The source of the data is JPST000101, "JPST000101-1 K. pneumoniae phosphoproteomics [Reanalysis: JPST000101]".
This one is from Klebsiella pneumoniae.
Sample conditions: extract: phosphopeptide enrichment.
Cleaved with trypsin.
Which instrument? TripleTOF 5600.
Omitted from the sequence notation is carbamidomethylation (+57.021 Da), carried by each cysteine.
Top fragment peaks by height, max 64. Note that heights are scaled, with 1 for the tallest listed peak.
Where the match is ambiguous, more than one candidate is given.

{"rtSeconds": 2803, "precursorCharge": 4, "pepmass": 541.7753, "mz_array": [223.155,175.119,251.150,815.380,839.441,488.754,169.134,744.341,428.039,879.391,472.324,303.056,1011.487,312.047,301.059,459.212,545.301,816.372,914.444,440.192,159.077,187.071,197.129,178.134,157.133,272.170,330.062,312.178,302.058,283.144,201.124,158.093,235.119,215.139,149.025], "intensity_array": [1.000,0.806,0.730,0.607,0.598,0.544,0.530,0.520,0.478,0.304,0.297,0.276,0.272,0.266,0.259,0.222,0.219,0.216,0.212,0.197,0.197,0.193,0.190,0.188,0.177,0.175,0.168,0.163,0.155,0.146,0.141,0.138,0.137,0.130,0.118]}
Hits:
1) HILAEFQHLPVAGEYM[Oxidation]HR [probable]
Modifications: oxidation on M16; Error: +1.7 ppm; Cleavages seen: 8 of 17; Residues the ladder does not order: H1-I2, L3-Q7, P10-V11, A12-Y15
Peaks accounted for: [(158.093, "y1-NH3+"), (159.077, "GE-CO internal"), (169.134, "PV-CO internal"), (175.119, "y1+"), (187.071, "GE internal"), (197.129, "PV internal"), (223.155, "a2+"), (251.150, "b2+"), (312.178, "y2+"), (440.192, "y7++"), (459.212, "y3+"), (488.754, "b8++"), (545.301, "b9++"), (744.341, "y6-CH4SO+"), (815.380, "y7-CH4SO+"), (839.441, "b7+"), (914.444, "y8-CH4SO+")]